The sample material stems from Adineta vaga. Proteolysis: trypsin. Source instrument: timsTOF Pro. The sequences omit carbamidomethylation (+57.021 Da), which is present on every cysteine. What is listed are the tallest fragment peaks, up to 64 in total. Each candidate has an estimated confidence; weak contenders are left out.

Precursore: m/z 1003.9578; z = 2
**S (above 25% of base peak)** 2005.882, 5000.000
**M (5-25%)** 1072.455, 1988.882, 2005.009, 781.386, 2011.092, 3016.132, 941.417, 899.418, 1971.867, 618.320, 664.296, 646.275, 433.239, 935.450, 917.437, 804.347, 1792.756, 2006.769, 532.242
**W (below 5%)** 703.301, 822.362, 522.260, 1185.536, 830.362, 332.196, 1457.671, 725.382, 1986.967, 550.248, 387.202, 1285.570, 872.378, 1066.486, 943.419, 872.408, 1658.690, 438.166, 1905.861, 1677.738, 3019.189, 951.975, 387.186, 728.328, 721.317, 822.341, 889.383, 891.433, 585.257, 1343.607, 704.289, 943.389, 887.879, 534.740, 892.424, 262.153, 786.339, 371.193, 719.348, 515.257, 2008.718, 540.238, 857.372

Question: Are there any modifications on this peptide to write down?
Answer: No, there is none to report.

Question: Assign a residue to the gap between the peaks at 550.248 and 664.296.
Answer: Gap 114.048: asparagine (N), residue mass 114.043.

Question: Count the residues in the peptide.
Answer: Its length is 19 residues.

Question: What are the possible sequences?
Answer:
1. TLDGYNGTIMCYGQTGAGK [0.99]

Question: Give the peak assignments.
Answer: 332.20 [y4]; 387.19 [b4]; 433.24 [y5]; 532.24 [b5-H2O]; 550.25 [b5]; 618.32 [y7]; 646.28 [b6-H2O]; 664.30 [b6]; 703.30 [b7-H2O]; 704.29 [b7-NH3]; 721.32 [b7]; 781.39 [y8]; 804.35 [b8-H2O]; 822.36 [b8]; 830.36 [y16-H2O++]; 887.88 [y17-H2O++]; 917.44 [b9-H2O]; 935.45 [b9]; 941.42 [y9]; 1066.49 [b10]; 1072.46 [y10]; 1185.54 [y11]; 1343.61 [y13]; 1457.67 [y14]; 1658.69 [b15-NH3]; 1677.74 [y16]; 1792.76 [y17]; 1905.86 [y18]

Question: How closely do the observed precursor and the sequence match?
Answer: +6.8 ppm, based on a calculated m/z of 1003.9510.

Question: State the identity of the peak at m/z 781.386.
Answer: The peak at m/z 781.386 is the ion y8, which here means the last 8 residues (YGQTGAGK), charge 1+.